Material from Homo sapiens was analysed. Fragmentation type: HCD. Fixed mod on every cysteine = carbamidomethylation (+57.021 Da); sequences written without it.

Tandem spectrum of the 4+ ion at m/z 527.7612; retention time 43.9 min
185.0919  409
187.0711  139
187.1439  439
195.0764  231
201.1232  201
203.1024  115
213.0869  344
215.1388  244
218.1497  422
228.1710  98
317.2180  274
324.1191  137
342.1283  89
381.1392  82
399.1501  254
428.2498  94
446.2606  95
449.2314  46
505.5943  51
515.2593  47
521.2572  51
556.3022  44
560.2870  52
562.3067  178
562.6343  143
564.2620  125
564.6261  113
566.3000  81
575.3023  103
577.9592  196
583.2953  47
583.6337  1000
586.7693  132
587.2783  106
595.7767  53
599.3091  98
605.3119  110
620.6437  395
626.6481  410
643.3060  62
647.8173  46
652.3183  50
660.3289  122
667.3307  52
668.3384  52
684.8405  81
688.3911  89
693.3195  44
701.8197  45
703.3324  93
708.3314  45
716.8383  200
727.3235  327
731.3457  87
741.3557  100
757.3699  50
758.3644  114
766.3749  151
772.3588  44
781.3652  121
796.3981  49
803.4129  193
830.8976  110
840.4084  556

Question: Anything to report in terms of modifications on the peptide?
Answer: Yep: oxidation on M9.

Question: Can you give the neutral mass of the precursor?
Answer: With 1.00728 as the proton mass, (m/z − 1.00728) × 4 = 2107.016 Da.

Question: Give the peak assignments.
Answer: [(218.1497, "y(2)"), (317.2180, "y(3)"), (446.2606, "y(4)"), (575.3023, "y(5)"), (688.3911, "y(6)"), (803.4129, "y(7)"), (583.2953, "y(10)(2+)"), (647.8173, "y(11)(2+)"), (564.6261, "y(14)(3+)"), (583.6337, "y(15)(3+)"), (626.6481, "y(16)(3+)"), (660.3289, "y(17)(3+)"), (201.1232, "y(2)-17"), (428.2498, "y(4)-18"), (703.3324, "y(12)-17(2+)"), (213.0869, "b(2)-18"), (342.1283, "b(3)-18"), (399.1501, "b(4)-18"), (668.3384, "b(6)-18"), (796.3981, "b(7)-18"), (701.8197, "b(12)-18(2+)"), (758.3644, "b(13)-18(2+)"), (203.1024, "a(2)"), (187.0711, "int. EG"), (228.1710, "int. VK")]

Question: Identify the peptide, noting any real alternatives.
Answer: ETEGLRQEM[Oxidation]SKDLEEVKA
ID confidence: secure